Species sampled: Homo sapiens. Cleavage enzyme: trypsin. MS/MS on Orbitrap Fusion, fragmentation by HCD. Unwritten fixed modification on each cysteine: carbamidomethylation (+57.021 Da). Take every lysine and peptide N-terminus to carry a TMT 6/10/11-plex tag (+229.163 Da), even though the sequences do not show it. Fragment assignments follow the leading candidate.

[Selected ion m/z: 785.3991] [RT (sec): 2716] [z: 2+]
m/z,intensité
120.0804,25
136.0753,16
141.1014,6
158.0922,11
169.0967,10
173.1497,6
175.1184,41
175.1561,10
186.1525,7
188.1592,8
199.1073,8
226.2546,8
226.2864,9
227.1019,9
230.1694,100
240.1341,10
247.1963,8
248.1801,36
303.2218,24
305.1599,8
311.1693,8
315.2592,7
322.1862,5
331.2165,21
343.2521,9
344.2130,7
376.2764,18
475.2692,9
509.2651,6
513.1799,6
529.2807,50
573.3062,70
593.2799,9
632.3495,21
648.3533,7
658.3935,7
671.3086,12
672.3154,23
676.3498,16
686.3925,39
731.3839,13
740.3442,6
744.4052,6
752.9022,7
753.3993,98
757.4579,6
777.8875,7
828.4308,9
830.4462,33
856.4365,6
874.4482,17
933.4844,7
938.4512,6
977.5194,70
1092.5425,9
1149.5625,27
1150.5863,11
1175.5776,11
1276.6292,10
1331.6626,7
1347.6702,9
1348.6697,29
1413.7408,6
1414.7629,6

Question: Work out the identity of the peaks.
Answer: 175.1184 = y1, 322.1862 = y2, 632.3495 = y6, 830.4462 = y8, 977.5194 = y9, 1092.5425 = y10, 331.2165 = b1, 593.2799 = b3, 740.3442 = b4, 938.4512 = b6, 158.0922 = y1-NH3, 305.1599 = y2-NH3, 1175.5776 = y11-CH4SO, 529.2807 = b3-CH4SO, 676.3498 = b4-CH4SO, 874.4482 = b6-CH4SO, 303.2218 = a1, 753.3993 = prec-CH4SO++, 240.1341 = int(PAA), 311.1693 = int(PAAA), 120.0804 = F immonium, 230.1694 = cleaved tag

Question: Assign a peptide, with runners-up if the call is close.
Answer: TM(+15.99)DFPTPAAAFR
Assignment confidence: 0.99

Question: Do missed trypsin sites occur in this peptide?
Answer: No missed sites.

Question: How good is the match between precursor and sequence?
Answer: Error -1.5 ppm vs. calculated m/z 785.4003.

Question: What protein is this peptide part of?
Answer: NFU1 iron-sulfur cluster scaffold homolog, mitochondrial (NFU1, Q9UMS0), residues 85 to 96.